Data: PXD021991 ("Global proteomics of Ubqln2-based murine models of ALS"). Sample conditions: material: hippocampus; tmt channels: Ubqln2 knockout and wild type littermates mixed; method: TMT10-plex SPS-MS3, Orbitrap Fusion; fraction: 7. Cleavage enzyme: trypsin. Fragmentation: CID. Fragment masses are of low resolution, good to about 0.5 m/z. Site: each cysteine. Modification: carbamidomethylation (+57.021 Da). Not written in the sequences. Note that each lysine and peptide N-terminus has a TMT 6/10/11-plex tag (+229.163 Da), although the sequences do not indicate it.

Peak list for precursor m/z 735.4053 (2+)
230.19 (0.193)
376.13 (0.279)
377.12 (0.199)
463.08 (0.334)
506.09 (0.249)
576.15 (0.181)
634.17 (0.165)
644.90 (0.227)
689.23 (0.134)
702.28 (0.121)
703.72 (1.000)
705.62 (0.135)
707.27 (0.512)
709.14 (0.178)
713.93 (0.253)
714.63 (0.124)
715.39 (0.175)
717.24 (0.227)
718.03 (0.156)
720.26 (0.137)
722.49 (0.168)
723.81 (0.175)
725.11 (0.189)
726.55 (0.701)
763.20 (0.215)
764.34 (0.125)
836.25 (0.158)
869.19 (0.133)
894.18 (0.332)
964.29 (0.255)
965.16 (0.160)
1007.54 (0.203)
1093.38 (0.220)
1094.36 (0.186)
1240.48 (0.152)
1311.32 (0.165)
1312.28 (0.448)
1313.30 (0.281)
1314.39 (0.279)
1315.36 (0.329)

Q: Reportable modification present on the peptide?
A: None to report.

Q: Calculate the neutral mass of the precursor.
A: 1468.796 Da, from (m/z − 1.00728) × 2.

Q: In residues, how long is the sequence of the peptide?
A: The peptide is 8 residues long.

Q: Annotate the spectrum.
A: 376.13: y1; 463.08: y2; 576.15: y3; 707.27: y4; 836.25: y5; 964.29: y6; 1093.38: y7; 506.09: b2; 634.17: b3; 763.20: b4; 894.18: b5; 689.23: y4-18; 726.55: precursor-18^2; 764.34: b4 M+1; 965.16: y6 M+1

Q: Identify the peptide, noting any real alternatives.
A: FEQEMLSK, secure, 99%